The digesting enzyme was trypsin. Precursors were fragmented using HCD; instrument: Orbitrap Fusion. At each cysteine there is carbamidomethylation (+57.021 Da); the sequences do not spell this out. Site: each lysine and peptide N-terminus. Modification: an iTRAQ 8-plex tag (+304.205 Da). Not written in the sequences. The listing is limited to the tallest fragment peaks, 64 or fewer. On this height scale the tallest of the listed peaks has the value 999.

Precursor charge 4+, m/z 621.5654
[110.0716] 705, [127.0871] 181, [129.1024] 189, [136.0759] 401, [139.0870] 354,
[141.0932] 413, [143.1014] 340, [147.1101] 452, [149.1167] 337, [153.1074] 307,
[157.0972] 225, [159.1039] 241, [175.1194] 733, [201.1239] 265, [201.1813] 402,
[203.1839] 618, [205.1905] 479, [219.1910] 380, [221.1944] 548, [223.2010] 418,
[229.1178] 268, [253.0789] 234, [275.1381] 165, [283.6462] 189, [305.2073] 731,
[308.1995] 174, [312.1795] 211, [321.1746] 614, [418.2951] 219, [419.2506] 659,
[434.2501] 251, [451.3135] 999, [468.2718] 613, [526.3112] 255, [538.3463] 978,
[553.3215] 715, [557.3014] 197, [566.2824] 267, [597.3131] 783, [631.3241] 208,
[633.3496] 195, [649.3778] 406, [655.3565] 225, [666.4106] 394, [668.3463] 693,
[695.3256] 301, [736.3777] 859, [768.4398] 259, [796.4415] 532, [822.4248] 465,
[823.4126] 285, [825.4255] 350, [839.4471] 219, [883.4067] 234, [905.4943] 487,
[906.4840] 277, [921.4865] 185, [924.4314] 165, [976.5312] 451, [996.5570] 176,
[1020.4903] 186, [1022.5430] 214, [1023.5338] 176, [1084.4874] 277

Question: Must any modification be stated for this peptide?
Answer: No, there is none to report.

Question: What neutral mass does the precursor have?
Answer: The expression (m/z − 1.00728) × 4 evaluates to 2482.232 Da.

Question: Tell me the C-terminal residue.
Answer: R = arginine.

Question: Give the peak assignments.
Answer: y1 = 175.1194, y4 = 526.3112, y5 = 655.3565, y6 = 768.4398, y7 = 905.4943, y8 = 976.5312, y9^2 = 557.3014, b1 = 468.2718, b2 = 597.3131, b4 = 825.4255, imm(H) = 110.0716, imm(Y) = 136.0759

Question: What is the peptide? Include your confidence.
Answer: YEIDLDTSEHAHLEHITR
How sure: 0.99

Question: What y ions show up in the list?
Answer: y1, y4, y5, y6, y7, y8 and y9.